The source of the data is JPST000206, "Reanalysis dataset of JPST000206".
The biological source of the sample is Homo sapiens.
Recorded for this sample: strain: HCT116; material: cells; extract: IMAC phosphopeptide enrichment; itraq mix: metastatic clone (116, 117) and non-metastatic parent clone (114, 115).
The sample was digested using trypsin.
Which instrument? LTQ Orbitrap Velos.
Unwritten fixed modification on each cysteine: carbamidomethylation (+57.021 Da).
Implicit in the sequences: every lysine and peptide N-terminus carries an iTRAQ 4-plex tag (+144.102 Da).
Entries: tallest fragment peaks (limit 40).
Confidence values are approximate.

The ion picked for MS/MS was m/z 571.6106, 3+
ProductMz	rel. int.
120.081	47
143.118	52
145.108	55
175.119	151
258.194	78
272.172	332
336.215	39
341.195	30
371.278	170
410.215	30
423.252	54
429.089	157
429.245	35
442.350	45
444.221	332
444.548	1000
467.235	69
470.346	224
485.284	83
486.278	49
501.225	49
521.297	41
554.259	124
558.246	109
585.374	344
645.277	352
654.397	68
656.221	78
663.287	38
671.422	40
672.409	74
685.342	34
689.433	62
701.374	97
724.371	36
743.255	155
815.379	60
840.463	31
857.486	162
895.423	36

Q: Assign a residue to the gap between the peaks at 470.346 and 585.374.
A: Peak-to-peak difference 115.028; matches aspartate (D), residue mass 115.027.

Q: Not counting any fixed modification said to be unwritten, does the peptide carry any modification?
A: Yes. Modification entry: phosphorylation on S12.

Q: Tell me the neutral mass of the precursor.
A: The expression (m/z − 1.00728) × 3 evaluates to 1711.810 Da.

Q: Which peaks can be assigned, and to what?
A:
  175.119 y1
  272.172 y2
  656.221 y5
  743.255 y6
  258.194 b1
  371.278 b2
  470.346 b3
  585.374 b4
  672.409 b5
  857.486 b7
  341.195 y3-98
  501.225 y4-98
  558.246 y5-98
  645.277 y6-98
  815.379 y8-98
  654.397 b5-18
  840.463 b7-17
  442.350 a3
  145.108 intact tag

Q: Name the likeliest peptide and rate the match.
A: LLVDSQGLSGCS[Phospho]PR
Chance of being right: 99%

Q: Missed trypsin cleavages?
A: None.

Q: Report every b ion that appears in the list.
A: b1, b2, b3, b4, b5 and b7.

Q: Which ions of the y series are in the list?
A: y1, y2, y5 and y6.